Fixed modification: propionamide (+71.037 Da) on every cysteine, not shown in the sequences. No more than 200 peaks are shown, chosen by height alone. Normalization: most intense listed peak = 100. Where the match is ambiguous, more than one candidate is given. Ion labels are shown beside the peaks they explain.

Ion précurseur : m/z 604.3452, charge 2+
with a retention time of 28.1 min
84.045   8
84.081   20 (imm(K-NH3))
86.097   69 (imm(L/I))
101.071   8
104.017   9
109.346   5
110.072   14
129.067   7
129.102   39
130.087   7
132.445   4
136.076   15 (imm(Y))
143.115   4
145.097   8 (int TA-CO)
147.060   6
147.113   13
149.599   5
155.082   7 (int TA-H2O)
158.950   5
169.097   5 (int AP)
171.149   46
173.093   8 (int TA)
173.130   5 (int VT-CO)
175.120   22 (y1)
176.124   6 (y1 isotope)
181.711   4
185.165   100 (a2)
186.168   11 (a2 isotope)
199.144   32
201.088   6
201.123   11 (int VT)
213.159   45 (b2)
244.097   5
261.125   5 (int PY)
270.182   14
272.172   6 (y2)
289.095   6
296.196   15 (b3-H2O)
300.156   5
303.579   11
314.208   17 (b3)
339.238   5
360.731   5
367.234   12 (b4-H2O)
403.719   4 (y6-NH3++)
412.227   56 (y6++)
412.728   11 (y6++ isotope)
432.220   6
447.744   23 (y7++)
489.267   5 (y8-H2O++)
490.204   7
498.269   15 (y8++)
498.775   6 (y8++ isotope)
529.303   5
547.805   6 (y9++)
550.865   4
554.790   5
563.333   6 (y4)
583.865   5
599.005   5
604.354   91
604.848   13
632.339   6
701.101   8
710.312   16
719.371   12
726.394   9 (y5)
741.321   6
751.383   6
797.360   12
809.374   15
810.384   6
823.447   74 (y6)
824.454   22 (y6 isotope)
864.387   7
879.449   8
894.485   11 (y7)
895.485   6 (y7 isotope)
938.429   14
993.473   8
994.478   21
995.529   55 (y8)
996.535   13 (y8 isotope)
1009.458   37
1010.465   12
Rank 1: LVTAPYKYPR [high]
Chemical formula: C58H90N14O14; Monoisotopic mass: 1206.6761 Da; Error: -0.2 ppm; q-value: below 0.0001; Observed mass: 1206.676 Da

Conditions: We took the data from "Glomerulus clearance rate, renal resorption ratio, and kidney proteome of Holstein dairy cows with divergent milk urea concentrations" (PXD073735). The sample is from Bos taurus. Sample conditions: strain: German Holstein; material: kidney cortex and medulla; medium: total mixed ration, 15% crude protein. Digestion enzyme: trypsin. MS instrument: Q Exactive HF.